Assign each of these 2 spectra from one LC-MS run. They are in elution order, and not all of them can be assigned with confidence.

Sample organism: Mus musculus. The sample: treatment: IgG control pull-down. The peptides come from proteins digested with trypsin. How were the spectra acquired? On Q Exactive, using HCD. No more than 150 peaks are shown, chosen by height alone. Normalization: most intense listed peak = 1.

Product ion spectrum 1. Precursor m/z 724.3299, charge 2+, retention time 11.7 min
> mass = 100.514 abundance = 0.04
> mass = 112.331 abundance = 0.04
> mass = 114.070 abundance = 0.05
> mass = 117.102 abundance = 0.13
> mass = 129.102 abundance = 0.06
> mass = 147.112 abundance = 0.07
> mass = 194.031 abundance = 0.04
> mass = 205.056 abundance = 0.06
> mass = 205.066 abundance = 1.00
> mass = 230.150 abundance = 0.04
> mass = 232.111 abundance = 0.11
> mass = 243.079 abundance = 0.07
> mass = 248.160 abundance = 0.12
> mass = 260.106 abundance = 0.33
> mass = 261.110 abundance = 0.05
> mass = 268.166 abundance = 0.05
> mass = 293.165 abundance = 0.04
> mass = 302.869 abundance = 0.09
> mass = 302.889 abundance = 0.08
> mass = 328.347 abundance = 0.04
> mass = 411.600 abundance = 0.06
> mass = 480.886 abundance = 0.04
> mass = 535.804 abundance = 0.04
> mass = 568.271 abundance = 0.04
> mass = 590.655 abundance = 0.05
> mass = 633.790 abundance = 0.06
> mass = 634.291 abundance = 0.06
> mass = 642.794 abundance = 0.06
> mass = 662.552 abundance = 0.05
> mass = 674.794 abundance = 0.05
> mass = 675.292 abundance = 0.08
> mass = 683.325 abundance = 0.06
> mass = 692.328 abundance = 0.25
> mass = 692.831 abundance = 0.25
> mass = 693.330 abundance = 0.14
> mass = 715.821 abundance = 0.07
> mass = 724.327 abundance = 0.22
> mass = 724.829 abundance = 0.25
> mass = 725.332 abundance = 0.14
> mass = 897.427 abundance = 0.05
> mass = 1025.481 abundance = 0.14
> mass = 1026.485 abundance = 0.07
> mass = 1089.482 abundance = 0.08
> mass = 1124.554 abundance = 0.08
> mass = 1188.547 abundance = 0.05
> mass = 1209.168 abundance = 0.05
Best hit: VC[Carbamidomethyl]VQTVESGAM[Oxidation]TK, carrying a sodium ion in place of a proton (+21.982 Da) at an undetermined site
Assignment confidence: about even, 40%
Other candidates: anything else, about even, 60%
Fragment assignments:
ion	m/z
y(1)-H2O	129.10
y(1)	147.11
y(2)-H2O	230.15
a(2)	232.11
y(2)	248.16
b(2)	260.11
b(2) iso1	261.11
y(12)-CH4SO++	642.79
y(12)++	674.79
y(12)++ iso1	675.29
precursor-CH4SO++	692.33
precursor-CH4SO++ iso1	692.83
precursor-CH4SO++ iso2	693.33
precursor-NH3++	715.82
precursor++	724.33
precursor++ iso1	724.83
precursor++ iso2	725.33
y(9)-CH4SO	897.43
y(10)-CH4SO	1025.48
y(10)-CH4SO iso1	1026.49
y(10)	1089.48
y(11)-CH4SO	1124.55
y(11)	1188.55

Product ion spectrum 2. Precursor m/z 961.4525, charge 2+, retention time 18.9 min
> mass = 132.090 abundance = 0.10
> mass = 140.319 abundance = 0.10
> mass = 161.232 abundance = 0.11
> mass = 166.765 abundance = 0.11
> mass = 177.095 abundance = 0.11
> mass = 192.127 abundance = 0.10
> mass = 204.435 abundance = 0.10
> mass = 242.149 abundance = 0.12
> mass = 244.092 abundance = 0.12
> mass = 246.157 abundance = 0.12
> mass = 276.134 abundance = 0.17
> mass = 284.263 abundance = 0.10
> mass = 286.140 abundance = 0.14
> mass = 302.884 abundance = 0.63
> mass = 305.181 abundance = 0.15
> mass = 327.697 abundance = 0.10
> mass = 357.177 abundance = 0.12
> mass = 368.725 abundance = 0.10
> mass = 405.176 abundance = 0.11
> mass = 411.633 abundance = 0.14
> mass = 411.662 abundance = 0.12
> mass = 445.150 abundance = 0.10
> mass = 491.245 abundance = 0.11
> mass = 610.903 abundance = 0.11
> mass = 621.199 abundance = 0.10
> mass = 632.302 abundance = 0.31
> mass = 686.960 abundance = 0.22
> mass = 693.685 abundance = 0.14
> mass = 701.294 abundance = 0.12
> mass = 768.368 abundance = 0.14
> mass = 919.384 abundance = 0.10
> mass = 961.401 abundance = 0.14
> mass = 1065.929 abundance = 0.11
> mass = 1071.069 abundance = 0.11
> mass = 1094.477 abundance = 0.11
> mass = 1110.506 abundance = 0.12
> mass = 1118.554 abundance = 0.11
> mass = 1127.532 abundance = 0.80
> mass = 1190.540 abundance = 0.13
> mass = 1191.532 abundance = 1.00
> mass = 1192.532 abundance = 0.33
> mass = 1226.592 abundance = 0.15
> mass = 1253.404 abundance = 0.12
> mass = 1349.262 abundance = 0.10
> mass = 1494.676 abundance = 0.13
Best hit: AAVDAGFVPNDM[Oxidation]QVGQ[Deamidated]TGK
Assignment confidence: highly likely, 85%
Other candidates: anything else, less likely, 15%
Molecular formula: C81H128N22O30S; Calculated mass: 1920.8887 Da; Taxon: Mus musculus
Fragment assignments:
ion	m/z
b(3)	242.15
int(DAG)	244.09
int(AGF)	276.13
int(AVD)	286.14
y(3)	305.18
b(4)	357.18
y(5)	491.25
b(7)	632.30
int(PNDM[Oxidation]QV)	701.29
y(10)	1094.48
y(11)-CH4SO	1127.53
y(11)	1191.53
y(11) iso1	1192.53
y(12)-CH4SO	1226.59
y(14)	1494.68